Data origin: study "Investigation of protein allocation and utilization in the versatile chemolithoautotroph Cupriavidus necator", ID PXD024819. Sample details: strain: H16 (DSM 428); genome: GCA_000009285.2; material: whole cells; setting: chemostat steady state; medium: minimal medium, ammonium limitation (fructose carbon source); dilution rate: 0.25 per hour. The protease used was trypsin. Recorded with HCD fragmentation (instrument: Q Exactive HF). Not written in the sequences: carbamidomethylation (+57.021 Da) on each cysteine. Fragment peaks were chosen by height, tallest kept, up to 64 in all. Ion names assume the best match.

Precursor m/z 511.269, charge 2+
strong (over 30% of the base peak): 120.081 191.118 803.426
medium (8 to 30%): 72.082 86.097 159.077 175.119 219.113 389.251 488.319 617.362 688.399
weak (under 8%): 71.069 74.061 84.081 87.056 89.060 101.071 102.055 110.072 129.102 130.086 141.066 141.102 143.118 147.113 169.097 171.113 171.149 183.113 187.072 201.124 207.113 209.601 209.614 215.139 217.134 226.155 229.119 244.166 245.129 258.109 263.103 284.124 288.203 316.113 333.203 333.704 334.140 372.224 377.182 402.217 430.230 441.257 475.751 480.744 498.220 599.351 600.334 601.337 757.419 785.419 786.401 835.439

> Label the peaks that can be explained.
a2 at 191.118; Imm-F at 120.081; y7 at 803.426; y5 at 617.362; Imm-L/I at 86.097; b2 at 219.113; y4 at 488.319; y6 at 688.399; internal N(deam)A-CO at 159.077; y1 at 175.119; y3 at 389.251; Imm-V at 72.082; internal N(deam)A at 187.072; y7-NH3 at 786.401; y8^2 at 475.751; internal N(deam)AE at 316.113; internal FN(deam) at 263.103; internal VT at 201.124; b3 at 334.140; y7-H2O at 785.419; y2 at 288.203; y3-NH3 at 372.224; Imm-E at 102.055; y5-NH3 at 600.334; y5-H2O at 599.351; Imm-T at 74.061; internal EV at 229.119; y7^2 at 402.217; internal TL at 215.139; internal VT-H2O at 183.113

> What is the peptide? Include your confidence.
AFN(deam)AEVTLR
Chance of being right: 99%

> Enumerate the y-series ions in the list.
y1, y2, y3, y4, y5, y6, y7 and y8.